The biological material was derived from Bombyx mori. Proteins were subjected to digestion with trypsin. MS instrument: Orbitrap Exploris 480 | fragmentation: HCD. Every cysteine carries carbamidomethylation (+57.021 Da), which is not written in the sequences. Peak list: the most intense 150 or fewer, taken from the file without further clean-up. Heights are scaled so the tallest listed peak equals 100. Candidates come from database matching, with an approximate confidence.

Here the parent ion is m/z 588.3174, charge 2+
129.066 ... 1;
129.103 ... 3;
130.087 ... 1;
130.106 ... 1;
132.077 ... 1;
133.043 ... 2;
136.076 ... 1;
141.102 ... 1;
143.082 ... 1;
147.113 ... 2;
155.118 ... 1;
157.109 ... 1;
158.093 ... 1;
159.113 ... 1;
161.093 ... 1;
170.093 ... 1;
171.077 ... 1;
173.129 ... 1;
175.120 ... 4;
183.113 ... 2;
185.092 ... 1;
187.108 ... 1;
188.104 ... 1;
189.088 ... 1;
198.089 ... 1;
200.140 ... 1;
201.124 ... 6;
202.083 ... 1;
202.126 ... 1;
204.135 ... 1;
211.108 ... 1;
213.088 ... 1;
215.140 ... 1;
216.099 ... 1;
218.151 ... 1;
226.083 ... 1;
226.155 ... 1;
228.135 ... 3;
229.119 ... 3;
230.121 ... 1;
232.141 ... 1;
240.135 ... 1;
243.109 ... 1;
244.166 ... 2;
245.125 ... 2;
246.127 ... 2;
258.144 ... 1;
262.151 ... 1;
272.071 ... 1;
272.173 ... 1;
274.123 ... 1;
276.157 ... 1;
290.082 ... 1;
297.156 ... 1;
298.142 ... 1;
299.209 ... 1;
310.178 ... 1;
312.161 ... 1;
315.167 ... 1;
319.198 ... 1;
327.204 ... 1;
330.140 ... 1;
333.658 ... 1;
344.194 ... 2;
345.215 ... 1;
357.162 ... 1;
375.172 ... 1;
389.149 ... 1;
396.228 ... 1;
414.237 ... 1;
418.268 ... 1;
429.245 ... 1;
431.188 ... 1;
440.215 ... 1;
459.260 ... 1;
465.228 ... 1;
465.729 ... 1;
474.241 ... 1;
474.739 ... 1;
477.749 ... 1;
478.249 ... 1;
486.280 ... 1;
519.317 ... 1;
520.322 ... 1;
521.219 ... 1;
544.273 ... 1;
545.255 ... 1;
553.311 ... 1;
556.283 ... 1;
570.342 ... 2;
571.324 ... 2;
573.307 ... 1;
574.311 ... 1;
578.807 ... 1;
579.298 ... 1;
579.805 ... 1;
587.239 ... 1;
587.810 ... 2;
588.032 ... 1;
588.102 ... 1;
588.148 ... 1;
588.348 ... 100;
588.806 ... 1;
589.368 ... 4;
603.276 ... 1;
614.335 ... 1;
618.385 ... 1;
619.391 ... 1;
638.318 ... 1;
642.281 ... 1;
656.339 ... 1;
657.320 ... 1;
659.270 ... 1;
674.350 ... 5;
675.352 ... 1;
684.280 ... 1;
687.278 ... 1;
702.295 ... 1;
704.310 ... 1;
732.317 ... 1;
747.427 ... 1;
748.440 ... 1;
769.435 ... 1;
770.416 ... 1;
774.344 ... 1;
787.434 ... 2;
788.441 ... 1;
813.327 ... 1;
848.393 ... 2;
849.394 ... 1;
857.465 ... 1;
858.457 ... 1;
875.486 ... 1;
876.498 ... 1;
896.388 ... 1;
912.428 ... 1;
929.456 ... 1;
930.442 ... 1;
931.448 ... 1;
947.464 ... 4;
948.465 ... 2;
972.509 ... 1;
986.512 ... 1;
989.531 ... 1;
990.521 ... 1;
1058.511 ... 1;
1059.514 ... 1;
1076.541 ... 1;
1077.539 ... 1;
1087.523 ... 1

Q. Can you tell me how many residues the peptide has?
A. It has 11 residues.

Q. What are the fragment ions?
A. 147.113 = y1 | 218.151 = y2 | 319.198 = y3 | 418.268 = y4 | 519.317 = y5 | 618.385 = y6 | 747.427 = y7 | 875.486 = y8 | 989.531 = y9 | 187.108 = b2 | 657.320 = b6 | 129.103 = y1-H2O | 130.087 = y1-NH3 | 200.140 = y2-H2O | 201.124 = y2-NH3 | 858.457 = y8-NH3 | 429.245 = y8-H2O(2+) | 972.509 = y9-NH3 | 159.113 = a2 | 330.140 = internal-SNQ | 130.106 = y1-H2O 13C | 202.126 = y2-NH3 13C | 520.322 = y5 13C | 619.391 = y6 13C

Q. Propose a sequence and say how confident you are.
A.
  VSNQEVTVTAK (confident)
Further peaks fit a co-eluting peptide: VECITNNTPK (2+), giving 229.119 = b2 | 244.166 = y2 | 345.215 = y3 | 389.149 = b3 | 459.260 = y4 | 674.350 = y6 | 787.434 = y7 | 947.464 = y8